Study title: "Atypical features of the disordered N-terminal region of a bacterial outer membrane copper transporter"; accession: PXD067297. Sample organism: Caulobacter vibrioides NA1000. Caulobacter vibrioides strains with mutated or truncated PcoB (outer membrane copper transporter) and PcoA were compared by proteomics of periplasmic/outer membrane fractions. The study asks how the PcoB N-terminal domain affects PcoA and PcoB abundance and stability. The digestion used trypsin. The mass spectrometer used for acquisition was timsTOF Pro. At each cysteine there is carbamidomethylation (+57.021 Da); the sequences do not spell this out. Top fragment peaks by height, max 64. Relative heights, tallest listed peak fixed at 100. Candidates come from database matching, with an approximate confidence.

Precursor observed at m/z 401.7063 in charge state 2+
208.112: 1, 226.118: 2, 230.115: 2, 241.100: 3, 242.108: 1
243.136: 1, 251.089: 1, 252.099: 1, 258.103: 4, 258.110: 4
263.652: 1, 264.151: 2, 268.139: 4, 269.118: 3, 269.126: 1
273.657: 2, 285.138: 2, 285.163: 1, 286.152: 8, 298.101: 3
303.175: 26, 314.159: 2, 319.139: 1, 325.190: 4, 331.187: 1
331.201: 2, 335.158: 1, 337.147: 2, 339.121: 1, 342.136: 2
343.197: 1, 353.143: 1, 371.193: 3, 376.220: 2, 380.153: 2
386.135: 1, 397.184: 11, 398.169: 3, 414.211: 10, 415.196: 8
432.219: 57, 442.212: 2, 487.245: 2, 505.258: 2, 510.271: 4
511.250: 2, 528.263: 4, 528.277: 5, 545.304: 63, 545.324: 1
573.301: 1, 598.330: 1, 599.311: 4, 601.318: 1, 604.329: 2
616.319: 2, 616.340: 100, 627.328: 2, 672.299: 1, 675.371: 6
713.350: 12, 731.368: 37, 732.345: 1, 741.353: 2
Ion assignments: 303.175: y2, 432.219: y3, 545.304: y4, 616.340: y5, 731.368: y6, 258.110: b3, 371.193: b4, 286.152: y2-NH3, 414.211: y3-H2O, 415.196: y3-NH3, 528.277: y4-NH3, 264.151: y4-H2O²⁺, 598.330: y5-H2O, 599.311: y5-NH3, 713.350: y6-H2O, 230.115: a3, 343.197: a4
Likeliest peptide: ADALEQR
Confidence: firm
Modified residues: none | Molecular formula: C32H55N11O13 | Error: -0.0 ppm | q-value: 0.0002 | Protein: Cell division coordinator CpoB (ybgF, A0A0H3CBB8) | Protein's organism: Caulobacter vibrioides | Order not shown by the fragments: Q6-R7